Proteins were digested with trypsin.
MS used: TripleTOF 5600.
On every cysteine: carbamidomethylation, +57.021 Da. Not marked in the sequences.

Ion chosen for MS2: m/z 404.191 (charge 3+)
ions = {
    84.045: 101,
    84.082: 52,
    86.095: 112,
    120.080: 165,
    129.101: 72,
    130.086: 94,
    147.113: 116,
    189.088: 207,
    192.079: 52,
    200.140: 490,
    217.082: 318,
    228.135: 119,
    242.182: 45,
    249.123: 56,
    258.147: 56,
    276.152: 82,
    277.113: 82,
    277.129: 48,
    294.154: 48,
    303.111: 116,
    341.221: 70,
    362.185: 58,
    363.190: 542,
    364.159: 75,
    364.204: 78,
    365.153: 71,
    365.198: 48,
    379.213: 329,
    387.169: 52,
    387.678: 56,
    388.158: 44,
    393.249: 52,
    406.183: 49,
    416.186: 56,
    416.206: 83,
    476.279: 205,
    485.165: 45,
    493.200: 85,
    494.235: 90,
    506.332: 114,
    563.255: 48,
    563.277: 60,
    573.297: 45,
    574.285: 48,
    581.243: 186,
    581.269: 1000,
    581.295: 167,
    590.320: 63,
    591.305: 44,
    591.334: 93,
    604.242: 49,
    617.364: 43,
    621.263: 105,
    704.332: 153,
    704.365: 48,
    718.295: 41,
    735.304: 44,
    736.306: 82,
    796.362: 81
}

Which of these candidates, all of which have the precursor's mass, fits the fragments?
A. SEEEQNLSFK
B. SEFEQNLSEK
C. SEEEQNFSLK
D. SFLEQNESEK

Best fit: B

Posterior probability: 99%
Identified fragments: 363.190 [y3]; 217.082 [b2]; 189.088 [a2]; 476.279 [y4]; 120.080 [F immonium]; 147.113 [y1]; 86.095 [L/I immonium]; 621.263 [b5]; 84.045 [E-H2O immonium]; 130.086 [y1-NH3]; 493.200 [b4]; 276.152 [y2]; 364.159 [b3]; 590.320 [y5]; 258.147 [y2-H2O]; 84.082 [K-NH3 immonium]; 604.242 [b5-NH3]; 573.297 [y5-NH3]; 735.304 [b6]